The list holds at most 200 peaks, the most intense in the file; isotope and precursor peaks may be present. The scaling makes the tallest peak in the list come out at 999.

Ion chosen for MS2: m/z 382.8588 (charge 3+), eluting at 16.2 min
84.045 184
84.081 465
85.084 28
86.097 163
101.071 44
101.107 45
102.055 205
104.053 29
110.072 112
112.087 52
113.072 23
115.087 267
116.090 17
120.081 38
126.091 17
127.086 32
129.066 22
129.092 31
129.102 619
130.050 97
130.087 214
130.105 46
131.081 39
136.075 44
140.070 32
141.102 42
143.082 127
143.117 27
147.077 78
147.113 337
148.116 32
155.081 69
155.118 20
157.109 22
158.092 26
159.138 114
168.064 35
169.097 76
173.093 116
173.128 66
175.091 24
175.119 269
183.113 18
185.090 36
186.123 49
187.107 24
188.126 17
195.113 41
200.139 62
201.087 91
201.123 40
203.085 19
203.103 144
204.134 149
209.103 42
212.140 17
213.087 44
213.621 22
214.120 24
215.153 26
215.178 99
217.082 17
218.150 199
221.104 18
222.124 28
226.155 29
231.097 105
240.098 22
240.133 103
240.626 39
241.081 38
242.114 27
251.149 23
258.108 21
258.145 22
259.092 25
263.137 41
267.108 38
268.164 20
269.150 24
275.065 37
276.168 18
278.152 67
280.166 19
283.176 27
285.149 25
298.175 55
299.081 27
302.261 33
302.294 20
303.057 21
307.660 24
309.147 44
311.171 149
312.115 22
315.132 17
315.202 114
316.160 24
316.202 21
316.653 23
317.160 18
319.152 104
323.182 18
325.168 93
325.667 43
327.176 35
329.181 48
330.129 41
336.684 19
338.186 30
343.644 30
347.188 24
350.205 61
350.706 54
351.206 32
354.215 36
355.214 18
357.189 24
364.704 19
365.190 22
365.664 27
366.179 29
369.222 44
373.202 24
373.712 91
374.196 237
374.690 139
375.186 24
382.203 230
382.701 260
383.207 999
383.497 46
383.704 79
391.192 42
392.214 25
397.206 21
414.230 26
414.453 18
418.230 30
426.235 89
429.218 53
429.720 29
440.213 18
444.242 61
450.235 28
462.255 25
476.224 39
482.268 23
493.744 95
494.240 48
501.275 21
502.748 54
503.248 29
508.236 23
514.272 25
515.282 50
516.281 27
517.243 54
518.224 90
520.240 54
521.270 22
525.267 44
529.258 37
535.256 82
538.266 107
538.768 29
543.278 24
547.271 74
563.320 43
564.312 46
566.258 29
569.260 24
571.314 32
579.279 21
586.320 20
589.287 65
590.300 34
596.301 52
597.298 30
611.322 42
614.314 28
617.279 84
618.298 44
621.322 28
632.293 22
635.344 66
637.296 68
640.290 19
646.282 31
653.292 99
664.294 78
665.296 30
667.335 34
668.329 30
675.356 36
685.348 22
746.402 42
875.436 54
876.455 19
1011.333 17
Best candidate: AAEEAKEAEAK
Certainty: strong
Competing matches: AAEEKAAEEAK [very weak]
PTMs: none
Elemental formula: C47H79N13O20
Theoretical neutral mass: 1145.5564 Da
Share of listed intensity explained: 29%
Cleavages seen: 9 of 10
Organism: Ectocarpus siliculosus
Fragment ions, taking the likeliest candidate: 84.045: immonium E-H2O; 84.081: immonium K-NH3; 85.084: immonium K-NH3 13C; 101.107: immonium K; 102.055: immonium E; 115.087: a2; 116.090: a2 13C; 129.102: y1-H2O; 130.087: y1-NH3; 130.105: y1-H2O 13C; 143.082: b2; 147.113: y1; 148.116: y1 13C; 200.139: y2-H2O; 201.123: y2-NH3; 218.150: y2; 329.181: y3-H2O; 330.129: internal-AEE; 338.186: y6++; 347.188: y3; 364.704: y7-H2O++; 365.190: y7-NH3++; 418.230: y4; 429.218: y8-H2O++; 429.720: y8-H2O++ 13C; 493.744: y9-H2O++; 494.240: y9-NH3++; 502.748: y9++; 503.248: y9++ 13C; 529.258: y5-H2O; 538.266: y10++; 538.768: y10++ 13C; 547.271: y5; 746.402: y7

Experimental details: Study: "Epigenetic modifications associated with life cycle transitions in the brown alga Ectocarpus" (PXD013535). Sample species: Ectocarpus siliculosus. Sample conditions: strain: Ec32; material: histones from isolated nuclei; extract: acid-extracted histones, SDS-PAGE gel band, protease digest. Enzymatic digestion was performed using trypsin. Fragmentation was carried out by HCD, with Q Exactive HF-X as the instrument.